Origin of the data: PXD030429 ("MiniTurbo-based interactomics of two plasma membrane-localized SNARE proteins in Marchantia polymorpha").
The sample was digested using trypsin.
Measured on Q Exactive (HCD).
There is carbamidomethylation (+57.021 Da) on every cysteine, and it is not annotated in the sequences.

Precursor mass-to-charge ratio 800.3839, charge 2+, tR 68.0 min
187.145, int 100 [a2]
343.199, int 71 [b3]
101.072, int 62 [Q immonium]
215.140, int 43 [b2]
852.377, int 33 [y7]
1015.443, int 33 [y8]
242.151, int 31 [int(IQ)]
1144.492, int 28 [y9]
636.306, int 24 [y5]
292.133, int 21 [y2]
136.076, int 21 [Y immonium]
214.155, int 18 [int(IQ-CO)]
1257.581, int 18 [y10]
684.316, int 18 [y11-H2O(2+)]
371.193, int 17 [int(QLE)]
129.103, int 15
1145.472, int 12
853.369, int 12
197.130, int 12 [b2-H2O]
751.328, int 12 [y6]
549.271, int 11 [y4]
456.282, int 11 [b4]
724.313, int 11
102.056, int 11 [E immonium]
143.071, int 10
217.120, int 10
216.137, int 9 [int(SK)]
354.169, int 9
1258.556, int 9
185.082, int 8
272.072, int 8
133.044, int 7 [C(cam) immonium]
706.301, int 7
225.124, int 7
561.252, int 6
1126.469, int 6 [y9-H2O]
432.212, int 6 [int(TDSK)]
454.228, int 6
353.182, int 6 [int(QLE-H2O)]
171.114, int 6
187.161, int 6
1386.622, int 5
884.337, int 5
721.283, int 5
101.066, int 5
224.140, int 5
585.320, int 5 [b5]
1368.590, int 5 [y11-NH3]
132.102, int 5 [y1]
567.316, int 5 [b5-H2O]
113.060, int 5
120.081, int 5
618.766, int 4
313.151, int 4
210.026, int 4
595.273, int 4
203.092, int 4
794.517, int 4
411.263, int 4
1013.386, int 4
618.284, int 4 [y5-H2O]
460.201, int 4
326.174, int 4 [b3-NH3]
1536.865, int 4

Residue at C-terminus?
Leucine or isoleucine (L/I)

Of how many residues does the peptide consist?
It contains 13 residues.

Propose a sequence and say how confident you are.
TIQLEYTDSKECL
Estimated probability: 99%
Could also be: none in contention

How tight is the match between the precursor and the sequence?
The calculated m/z is 800.3822, so the error is +2.2 ppm.